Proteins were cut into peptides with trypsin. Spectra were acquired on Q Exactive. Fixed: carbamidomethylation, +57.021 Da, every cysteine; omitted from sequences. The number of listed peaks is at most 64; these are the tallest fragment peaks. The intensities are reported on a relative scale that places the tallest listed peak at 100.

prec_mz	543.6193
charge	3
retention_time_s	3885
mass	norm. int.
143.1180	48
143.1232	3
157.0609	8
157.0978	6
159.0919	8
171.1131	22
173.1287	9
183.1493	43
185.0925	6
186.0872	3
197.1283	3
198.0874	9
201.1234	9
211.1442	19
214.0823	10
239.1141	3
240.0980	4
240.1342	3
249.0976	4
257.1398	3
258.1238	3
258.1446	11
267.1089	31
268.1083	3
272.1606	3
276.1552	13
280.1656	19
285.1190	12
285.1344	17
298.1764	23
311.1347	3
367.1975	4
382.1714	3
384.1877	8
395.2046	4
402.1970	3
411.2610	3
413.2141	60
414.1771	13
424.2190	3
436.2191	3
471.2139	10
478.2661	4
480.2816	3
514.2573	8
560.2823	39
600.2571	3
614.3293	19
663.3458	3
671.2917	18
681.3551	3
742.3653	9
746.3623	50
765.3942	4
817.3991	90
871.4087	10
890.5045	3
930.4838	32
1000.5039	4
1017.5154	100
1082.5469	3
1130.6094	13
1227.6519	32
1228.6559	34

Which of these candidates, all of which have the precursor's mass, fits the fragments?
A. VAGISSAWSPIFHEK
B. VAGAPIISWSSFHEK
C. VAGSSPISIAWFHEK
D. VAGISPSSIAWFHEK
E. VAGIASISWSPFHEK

C, namely VAGSSPISIAWFHEK. The b and y ion matches total 5 for A, 5 for B, 13 for C, 9 for D and 5 for E.

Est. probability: 0.99
Explained peaks: y2+ +EK 276.1552, y3+ +H 413.2141, y4+ +F 560.2823, y5+ +W 746.3623, y6+ +A 817.3991, y7+ +I 930.4838, y8+ +S 1017.5154, y9+ +I 1130.6094, y10+ +P 1227.6519, y10++ 614.3293, y14++ 765.3942, b2+ +VA 171.1131, b5+ +GSS 402.1970, y2-H2O+ 258.1446, y3-H2O+ 395.2046, b5-H2O+ 384.1877, b8-H2O+ 681.3551, a2+ 143.1180, int(SP-CO) 157.0978, int(IS-CO) 173.1287, int(PI-CO) 183.1493, int(SP) 185.0925, int(IS) 201.1234, int(PI) 211.1442, int(HE-CO) 239.1141, int(HE-H2O) 249.0976, int(FH-CO) 257.1398, int(AW) 258.1238, int(HE) 267.1089, int(SIA) 272.1606, int(SPI-H2O) 280.1656, int(FH) 285.1344, int(SPI) 298.1764, int(PISI) 411.2610, int(FHE) 414.1771, int(WFH) 471.2139, int(WFHE) 600.2571, W immonium 159.0919, y10+ M+1 1228.6559